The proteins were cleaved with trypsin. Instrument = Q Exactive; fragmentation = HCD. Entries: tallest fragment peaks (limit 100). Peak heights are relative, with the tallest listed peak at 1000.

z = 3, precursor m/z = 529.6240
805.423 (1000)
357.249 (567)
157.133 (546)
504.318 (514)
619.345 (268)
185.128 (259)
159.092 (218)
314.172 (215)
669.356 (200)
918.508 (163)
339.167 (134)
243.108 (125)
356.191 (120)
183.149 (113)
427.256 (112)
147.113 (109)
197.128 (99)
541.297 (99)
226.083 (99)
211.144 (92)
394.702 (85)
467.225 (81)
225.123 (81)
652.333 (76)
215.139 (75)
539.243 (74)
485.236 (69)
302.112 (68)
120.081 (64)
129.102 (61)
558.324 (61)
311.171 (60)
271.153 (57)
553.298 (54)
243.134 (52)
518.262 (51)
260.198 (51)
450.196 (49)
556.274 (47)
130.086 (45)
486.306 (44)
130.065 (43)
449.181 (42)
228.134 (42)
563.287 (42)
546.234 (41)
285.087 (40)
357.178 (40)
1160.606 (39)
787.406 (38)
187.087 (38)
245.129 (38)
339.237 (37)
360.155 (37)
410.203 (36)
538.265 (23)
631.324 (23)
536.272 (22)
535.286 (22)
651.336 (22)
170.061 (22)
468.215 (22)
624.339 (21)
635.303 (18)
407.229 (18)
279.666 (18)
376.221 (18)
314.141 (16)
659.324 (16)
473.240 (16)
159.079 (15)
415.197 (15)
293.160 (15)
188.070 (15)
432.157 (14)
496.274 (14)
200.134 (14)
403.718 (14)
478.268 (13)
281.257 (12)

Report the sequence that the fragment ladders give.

Since the precursor at m/z 529.6240 has charge 3+, its neutral mass is 1585.850 Da.

y series | from C-terminus | start H2O + H+ (19.018):
y1 147.113: +128.095 = K
y2 260.198: +113.085 = L/I
y3 357.249: +97.051 = P
y4 504.318: +147.069 = F
y5 619.345: +115.027 = D
y6 805.423: +186.078 = W
y7 918.508: +113.085 = L/I
y9 1160.606: +242.098 = tentatively N + Q, order unknown
MH+ minus the last y ion: 426.25 = an open gap

Reading from the N-terminal end, the b series starts at a proton (1.007):
b2 185.128: +184.121 = tentatively A + L/I, order unknown
b3 314.172: +129.044 = E
b4 427.256: +113.084 = L/I
b5 541.297: +114.041 = N
b6 669.356: +128.059 = Q

Sequence with mass gaps: (184.121 Da)ELNQLWDFPLK. Each L may be isoleucine.

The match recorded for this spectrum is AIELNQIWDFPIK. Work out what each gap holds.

184.121 Da is AI, whose residues add up to 184.121.
Total: 1585.850 Da calculated, 1585.850 Da from the precursor.

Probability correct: 99%
Peak assignments:
immonium F	120.081
y1-H2O	129.102
y1-NH3	130.086
y1	147.113
a2	157.133
immonium W	159.092
internal PI-CO	183.149
b2	185.128
internal PI	211.144
internal IE-CO	215.139
internal IE-H2O	225.123
internal LN	228.134
internal NQ	243.108
internal IE	243.134
internal FP	245.129
y2	260.198
internal WD	302.112
b3	314.172
internal ELN-H2O	339.167
y3-H2O	339.237
internal LNQ	356.191
internal ELN	357.178
y3	357.249
internal DFP	360.155
y6-NH3++	394.702
internal IWD	415.197
b4	427.256
internal WDF	449.181
internal DFPI	473.240
internal ELNQ	485.236
y4-H2O	486.306
y4	504.318
b5	541.297
internal WDFP	546.234
y5	619.345
b6-NH3	652.333
b6	669.356
y6-H2O	787.406
y6	805.423
y7	918.508
y9	1160.606